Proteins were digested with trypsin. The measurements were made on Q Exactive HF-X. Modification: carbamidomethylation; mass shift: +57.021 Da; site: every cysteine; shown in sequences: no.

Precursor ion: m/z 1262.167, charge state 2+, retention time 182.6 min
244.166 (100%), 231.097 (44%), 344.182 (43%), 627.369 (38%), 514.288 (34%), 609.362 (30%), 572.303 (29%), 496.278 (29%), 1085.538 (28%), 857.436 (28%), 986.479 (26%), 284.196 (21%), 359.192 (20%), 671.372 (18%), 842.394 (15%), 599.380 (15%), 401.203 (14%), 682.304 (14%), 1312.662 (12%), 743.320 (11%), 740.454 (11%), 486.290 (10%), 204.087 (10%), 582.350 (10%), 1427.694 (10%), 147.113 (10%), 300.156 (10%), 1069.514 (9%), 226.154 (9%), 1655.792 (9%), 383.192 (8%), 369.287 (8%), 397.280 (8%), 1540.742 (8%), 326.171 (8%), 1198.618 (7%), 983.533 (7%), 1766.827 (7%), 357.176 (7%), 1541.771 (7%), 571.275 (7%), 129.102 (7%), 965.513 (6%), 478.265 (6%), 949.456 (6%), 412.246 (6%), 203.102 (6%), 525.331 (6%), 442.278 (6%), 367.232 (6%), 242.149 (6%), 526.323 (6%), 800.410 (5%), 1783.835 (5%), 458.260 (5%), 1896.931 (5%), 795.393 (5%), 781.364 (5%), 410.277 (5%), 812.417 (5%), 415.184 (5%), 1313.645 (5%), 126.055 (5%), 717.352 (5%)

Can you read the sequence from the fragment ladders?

The precursor ion (m/z 1262.167, charge 2+) has a neutral mass of 2522.319 Da.

y series, read from the C-terminus, starting from water plus a proton (19.018):
y1 147.113: +128.095 = K
y2 244.166: +97.053 = P
y3 359.192: +115.026 = D
y4 458.260: +99.068 = V
y5 572.303: +114.043 = N
y6 671.372: +99.069 = V
y7 800.410: +129.038 = E
y8 857.436: +57.026 = G
y9 986.479: +129.043 = E
y10 1085.538: +99.059 = V
y11 1198.618: +113.080 = L/I
y12 1312.662: +114.044 = N
y13 1427.694: +115.032 = D
y15 1655.792: +228.098 = possibly D + L/I, or E + V, or M + P, or N + N (order not shown)
y17 1896.931: +241.139 = possibly L/I + Q (order not shown)
Last y ion to MH+: 626.40 = a stretch that the mass alone does not identify

Starting from a proton (1.007), the b series reads from the N-terminus:
b2 231.097: +230.090 = possibly E + T, or M + V (order not shown)
b3 344.182: +113.085 = L/I
b5 514.288: +170.106 = possibly A + V, or G + L/I (order not shown)
b6 627.369: +113.081 = L/I
b7 740.454: +113.085 = L/I
b9 983.533: +243.079 = possibly D + Q, or E + N (order not shown)

b 740.454 plus y 1655.792 differs from the neutral mass plus two protons by 128.09 = Q
b 983.533 plus y 1655.792 differs from the neutral mass plus two protons by 114.99 = D
b 983.533 plus y 1427.694 differs from the neutral mass plus two protons by 113.11 = L/I

Together the steps give [230.090]L[170.106]LLQDLDNLVEGEVNVDPK, with each open stretch written as its mass. L = Leu or Ile.

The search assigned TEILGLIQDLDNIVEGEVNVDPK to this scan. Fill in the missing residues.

230.090 Da is TE, whose residues add up to 230.090.
170.106 Da is LG, whose residues add up to 170.106.
Peptide mass: 2522.312 Da (calculated).

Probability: 0.95
Peak annotations: y1-H2O = 129.102; y1 = 147.113; a2 = 203.102; y2-H2O = 226.154; b2 = 231.097; internal-IQ = 242.149; y2 = 244.166; internal-ILG = 284.196; b3-H2O = 326.171; b3 = 344.182; internal-IQD = 357.176; y3 = 359.192; internal-ILGL = 397.280; internal-VEGE = 415.184; y4 = 458.260; a5 = 486.290; b5-H2O = 496.278; b5 = 514.288; y5 = 572.303; b6-H2O = 609.362; b6 = 627.369; y6 = 671.372; b7 = 740.454; y7 = 800.410; y8 = 857.436; b9 = 983.533; y9 = 986.479; y10 = 1085.538; y11 = 1198.618; y12 = 1312.662; y13 = 1427.694; y15 = 1655.792; y16-NH3 = 1766.827; y17 = 1896.931